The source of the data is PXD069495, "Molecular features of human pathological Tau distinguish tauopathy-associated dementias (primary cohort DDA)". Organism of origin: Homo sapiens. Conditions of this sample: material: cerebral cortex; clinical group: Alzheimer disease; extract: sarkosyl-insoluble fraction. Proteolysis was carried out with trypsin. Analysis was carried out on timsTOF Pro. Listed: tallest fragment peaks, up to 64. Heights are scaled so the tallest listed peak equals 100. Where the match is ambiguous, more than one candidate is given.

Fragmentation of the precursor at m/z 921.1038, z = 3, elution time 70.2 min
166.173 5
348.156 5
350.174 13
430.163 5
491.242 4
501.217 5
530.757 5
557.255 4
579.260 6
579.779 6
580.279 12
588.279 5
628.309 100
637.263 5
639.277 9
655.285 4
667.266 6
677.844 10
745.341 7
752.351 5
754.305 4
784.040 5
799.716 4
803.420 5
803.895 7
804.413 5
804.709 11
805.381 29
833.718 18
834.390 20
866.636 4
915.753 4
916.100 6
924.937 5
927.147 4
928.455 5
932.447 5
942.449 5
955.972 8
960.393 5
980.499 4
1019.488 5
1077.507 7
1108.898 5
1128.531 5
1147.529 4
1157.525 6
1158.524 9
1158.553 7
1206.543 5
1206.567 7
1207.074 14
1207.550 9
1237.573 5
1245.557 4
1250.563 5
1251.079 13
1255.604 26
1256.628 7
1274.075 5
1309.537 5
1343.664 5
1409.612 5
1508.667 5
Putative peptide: VYSPYQDYYEVVPPN[Deamidated]AHEATYVR
How sure: low
Fragment annotation:
348.156	internal-YSP
350.174	b3
579.779	y10^2
628.309	y11^2
677.844	y12^2
804.709	y20^3
833.718	y21^3
928.455	y8-H2O
1158.553	y10
1206.567	y20^2
1207.074	y20^2 13C
1255.604	y11